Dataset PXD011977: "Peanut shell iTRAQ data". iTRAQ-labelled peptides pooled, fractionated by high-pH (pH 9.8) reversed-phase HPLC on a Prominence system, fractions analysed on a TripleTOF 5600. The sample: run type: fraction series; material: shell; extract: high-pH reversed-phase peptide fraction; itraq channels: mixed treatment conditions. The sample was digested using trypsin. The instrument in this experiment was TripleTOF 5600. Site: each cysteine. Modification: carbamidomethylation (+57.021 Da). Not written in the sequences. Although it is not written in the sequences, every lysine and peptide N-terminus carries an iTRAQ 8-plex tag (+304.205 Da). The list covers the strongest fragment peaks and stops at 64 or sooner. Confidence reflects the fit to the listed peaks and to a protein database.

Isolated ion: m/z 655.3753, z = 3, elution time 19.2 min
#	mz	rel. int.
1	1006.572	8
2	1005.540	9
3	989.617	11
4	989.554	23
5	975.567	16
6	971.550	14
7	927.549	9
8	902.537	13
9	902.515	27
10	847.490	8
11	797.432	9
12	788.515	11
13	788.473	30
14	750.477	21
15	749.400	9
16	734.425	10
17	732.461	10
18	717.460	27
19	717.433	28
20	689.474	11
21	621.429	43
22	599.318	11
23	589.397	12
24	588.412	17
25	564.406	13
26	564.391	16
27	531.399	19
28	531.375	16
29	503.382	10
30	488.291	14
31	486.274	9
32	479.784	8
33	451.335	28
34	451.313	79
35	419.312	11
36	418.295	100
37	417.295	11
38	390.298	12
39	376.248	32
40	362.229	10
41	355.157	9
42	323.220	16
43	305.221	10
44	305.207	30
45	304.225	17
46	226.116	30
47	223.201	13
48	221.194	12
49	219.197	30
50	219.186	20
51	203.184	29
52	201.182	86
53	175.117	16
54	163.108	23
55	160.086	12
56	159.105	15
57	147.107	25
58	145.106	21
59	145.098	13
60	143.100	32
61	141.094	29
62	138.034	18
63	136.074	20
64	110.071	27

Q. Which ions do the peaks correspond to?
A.
  451.313 y1+ +K
  564.406 y2+ +L
  621.429 y3+ +G
  750.477 y4+ +E
  975.567 y6+ +PQ
  488.291 y6++
  418.295 b1+ +L
  531.375 b2+ +L
  588.412 b3+ +G
  717.433 b4+ +E
  788.473 b5+ +A
  902.515 b6+ +N
  989.554 b7+ +S
  732.461 y4-H2O+
  479.784 y6-NH3++
  971.550 b7-H2O+
  390.298 a1+
  503.382 a2+
  355.157 int. PQE

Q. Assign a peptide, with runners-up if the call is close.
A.
- LLGEANSPQEGLK - 0.99

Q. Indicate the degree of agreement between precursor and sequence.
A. The expected m/z is 655.3806, making the error -8.1 ppm.

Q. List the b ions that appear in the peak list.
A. b1, b2, b3, b4, b5, b6 and b7.

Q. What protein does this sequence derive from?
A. Uncharacterized protein (Ahy_B06g079924, A0A444YGL9), residues 285 to 297 (shared; other genes: 1).